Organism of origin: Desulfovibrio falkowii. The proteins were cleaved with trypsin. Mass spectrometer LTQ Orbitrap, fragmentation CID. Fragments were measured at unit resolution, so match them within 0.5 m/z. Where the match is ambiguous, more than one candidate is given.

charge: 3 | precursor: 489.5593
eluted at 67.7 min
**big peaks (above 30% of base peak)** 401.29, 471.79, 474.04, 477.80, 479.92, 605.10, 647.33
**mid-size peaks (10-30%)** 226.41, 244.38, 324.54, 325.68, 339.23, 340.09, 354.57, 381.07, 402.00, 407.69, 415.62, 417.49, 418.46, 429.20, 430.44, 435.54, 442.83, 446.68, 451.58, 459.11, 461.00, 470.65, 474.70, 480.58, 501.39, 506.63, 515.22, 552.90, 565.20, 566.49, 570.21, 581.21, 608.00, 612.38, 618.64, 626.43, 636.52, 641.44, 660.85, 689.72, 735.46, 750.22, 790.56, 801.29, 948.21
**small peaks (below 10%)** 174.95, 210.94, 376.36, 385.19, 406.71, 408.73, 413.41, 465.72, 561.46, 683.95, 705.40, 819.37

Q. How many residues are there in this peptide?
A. Residue count: 11.

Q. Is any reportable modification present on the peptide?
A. None to report.

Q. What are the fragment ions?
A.
  174.95 y1
  501.39 y3
  705.40 y5
  402.00 y6^2+
  561.46 y8^2+
  605.10 y9^2+
  819.37 b7
  565.20 b9^2+

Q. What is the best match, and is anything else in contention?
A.
#1 EESRYPGFYYR [0.99]

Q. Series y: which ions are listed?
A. y1, y3, y5, y6, y8 and y9.

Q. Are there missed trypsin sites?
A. 1, namely after R4.

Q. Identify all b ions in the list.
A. b7 and b9.